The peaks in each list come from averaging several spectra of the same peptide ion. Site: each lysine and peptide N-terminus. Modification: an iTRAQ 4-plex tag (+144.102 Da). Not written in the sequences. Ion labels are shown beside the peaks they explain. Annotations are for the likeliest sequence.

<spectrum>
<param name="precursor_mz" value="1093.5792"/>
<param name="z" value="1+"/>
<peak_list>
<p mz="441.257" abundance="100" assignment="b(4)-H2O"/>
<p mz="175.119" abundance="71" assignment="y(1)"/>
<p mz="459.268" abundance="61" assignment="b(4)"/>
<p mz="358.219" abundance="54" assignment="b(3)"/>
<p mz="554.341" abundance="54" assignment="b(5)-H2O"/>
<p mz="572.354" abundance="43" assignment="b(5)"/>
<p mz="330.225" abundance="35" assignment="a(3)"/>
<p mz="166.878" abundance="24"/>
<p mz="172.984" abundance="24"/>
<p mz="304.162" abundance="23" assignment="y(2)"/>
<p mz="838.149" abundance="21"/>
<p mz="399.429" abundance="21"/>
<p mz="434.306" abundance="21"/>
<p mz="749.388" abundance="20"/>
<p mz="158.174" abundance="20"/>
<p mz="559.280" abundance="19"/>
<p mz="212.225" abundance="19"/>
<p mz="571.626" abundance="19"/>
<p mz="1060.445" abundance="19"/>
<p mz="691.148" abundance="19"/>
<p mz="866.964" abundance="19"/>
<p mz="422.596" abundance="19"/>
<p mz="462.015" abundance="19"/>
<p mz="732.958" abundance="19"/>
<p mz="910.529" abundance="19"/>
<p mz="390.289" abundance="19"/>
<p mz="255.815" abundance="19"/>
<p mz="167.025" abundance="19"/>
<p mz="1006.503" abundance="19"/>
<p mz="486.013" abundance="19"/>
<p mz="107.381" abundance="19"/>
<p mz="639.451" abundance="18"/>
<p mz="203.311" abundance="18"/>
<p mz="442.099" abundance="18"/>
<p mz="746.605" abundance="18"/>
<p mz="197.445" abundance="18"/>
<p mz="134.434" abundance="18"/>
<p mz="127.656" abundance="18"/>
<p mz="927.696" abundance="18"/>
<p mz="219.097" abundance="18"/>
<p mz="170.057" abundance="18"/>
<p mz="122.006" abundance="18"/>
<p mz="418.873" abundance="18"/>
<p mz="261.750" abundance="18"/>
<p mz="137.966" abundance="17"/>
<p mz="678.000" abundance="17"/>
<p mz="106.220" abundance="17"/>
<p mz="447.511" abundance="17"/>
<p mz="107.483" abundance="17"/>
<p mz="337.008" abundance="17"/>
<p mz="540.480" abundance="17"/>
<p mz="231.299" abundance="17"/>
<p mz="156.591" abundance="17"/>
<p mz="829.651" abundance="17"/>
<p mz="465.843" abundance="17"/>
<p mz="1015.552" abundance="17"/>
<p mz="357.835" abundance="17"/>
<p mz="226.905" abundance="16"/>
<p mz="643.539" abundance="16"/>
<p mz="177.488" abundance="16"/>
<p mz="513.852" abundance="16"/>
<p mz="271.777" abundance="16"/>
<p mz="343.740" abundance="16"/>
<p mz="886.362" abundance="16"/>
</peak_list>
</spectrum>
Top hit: AAATLMSER
Posterior probability: 0.99
Close rivals: none close
Modified residues: only the fixed ones
Molecular formula: C42[13C]3H80N13[15N]O15S
Bonds covered: 5 of 8
Order not shown by the fragments: A1-A3, M6-S7

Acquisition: Biological source: Plasmodium falciparum. Fragmentation used: HCD.